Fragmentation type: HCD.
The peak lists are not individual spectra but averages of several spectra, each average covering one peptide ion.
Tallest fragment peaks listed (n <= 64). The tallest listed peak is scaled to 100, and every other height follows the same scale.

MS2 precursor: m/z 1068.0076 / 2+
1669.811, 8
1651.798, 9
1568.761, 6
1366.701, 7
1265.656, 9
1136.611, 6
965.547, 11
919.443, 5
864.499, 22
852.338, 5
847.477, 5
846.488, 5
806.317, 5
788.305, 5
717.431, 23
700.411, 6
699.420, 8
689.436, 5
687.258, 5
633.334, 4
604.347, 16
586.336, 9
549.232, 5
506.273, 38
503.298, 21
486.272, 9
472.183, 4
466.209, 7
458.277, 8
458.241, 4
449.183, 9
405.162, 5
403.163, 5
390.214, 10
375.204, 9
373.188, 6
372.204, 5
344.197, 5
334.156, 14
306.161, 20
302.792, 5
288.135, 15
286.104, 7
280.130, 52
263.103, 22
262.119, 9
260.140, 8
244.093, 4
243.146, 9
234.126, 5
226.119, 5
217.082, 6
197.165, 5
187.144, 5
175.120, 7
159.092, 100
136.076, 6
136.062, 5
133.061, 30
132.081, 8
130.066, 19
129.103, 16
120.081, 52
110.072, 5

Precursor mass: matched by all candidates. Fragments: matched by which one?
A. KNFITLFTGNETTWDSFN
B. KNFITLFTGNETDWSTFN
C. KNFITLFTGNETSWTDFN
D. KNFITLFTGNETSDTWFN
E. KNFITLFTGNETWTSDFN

The answer is D, KNFITLFTGNETSDTWFN.

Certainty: near certain
Ions assigned: 120.081 = Imm-F, 133.061 = y(1), 159.092 = Imm-W, 217.082 = int(DT), 226.119 = b(2)-NH3, 243.146 = b(2), 244.093 = int(NE), 260.140 = int(TW-CO), 262.119 = y(2)-H2O, 263.103 = y(2)-NH3, 280.130 = y(2), 288.135 = int(TW), 306.161 = int(WF-CO), 334.156 = int(WF), 372.204 = b(3)-H2O, 373.188 = b(3)-NH3, 375.204 = int(NFI), 390.214 = b(3), 403.163 = int(DTW), 405.162 = int(TSDT), 449.183 = y(3)-NH3, 466.209 = y(3), 486.272 = b(4)-NH3, 503.298 = b(4), 586.336 = b(5)-H2O, 604.347 = b(5), 633.334 = b(11)^2, 689.436 = a(6), 699.420 = b(6)-H2O, 700.411 = b(6)-NH3, 717.431 = b(6), 846.488 = b(7)-H2O, 847.477 = b(7)-NH3, 864.499 = b(7), 919.443 = b(16)-H2O^2, 965.547 = b(8), 1136.611 = b(10), 1265.656 = b(11), 1366.701 = b(12), 1568.761 = b(14), 1651.798 = b(15)-H2O, 1669.811 = b(15)